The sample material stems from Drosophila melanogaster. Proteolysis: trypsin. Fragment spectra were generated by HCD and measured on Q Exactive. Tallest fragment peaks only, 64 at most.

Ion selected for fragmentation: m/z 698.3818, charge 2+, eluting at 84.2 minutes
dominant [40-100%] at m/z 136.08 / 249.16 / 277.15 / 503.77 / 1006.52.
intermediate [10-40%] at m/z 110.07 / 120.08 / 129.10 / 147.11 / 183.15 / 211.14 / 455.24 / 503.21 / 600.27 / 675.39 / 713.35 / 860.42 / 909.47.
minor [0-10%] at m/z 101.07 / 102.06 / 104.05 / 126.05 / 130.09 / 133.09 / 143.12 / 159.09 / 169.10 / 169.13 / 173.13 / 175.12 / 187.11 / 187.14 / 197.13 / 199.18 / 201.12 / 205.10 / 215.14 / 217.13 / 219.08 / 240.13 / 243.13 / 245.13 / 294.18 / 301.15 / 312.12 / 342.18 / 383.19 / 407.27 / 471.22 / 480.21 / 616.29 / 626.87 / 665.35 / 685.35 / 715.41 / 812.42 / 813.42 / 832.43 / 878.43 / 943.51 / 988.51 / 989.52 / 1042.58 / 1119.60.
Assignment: IYIPPFEEIFK (0.99)
Mods: none | Chemical formula: C71H102N12O17 | Error: +0.3 ppm | Share of listed intensity explained: 74% | Bond coverage: 8 of 10 | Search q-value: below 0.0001 | Organism: Drosophila melanogaster | Precursor neutral mass: 1394.749 Da
Fragment annotation:
| m/z | ion |
|---|---|
| 249.16 | a2 |
| 277.15 | b2 |
| 1006.52 | y8 |
| 136.08 | immonium Y |
| 503.77 | y8^2 |
| 120.08 | immonium F |
| 909.47 | y7 |
| 129.10 | y1-H2O |
| 713.35 | int. PPFEEI |
| 600.27 | int. PPFEE |
| 455.24 | y7^2 |
| 183.15 | int. IP-CO |
| 147.11 | y1 |
| 211.14 | int. IP |
| 503.21 | int. PFEE |
| 130.09 | y1-NH3 |
| 471.22 | int. PPFE |
| 294.18 | y2 |
| 812.42 | y6 |
| 616.29 | int. PFEEI |
| 407.27 | y3 |
| 245.13 | int. PF |
| 665.35 | y5 |
| 102.06 | immonium E |
| 342.18 | int. PPF |
| 989.52 | y8-H2O iso1 |
| 243.13 | int. EI |
| 215.14 | int. EI-CO |
| 217.13 | int. PF-CO |
| 988.51 | y8-H2O |